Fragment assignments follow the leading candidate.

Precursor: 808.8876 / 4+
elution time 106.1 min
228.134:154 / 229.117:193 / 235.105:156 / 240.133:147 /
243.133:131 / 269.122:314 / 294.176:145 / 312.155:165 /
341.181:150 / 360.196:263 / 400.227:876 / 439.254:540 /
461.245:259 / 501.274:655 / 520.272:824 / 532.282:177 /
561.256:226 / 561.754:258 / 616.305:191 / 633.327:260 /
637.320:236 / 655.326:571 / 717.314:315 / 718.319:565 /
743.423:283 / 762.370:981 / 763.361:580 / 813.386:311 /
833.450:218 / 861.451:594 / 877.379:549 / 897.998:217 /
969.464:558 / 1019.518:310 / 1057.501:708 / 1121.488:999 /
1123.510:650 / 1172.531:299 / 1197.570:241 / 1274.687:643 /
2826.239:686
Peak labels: 400.227 is y3 +PQR | 501.274 is y4 +T | 616.305 is y5 +D | 877.379 is y7 +NM[Oxidation] | 1121.488 is y9 +PF | 561.256 is y9++ | 1057.501 is y9-CH4SO | 1172.531 is y10-CH4SO | 228.134 is internal-AGV | 269.122 is internal-PGN | 439.254 is internal-PLLD | 655.326 is internal-PLLDTD | 561.754 is y9++ 13C
Top candidate: VVPLLDTDWAGVEPGNYGIDPFNM[Oxidation]DTPQR
Confidence: 0.60
Lower-ranked matches: something else, 0.40
Precursor neutral mass: 3231.521 Da

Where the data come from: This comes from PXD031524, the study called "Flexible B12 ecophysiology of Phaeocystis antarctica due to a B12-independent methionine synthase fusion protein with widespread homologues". The sample comes from Phaeocystis antarctica. Digest: trypsin. Analysis was carried out on Q Exactive.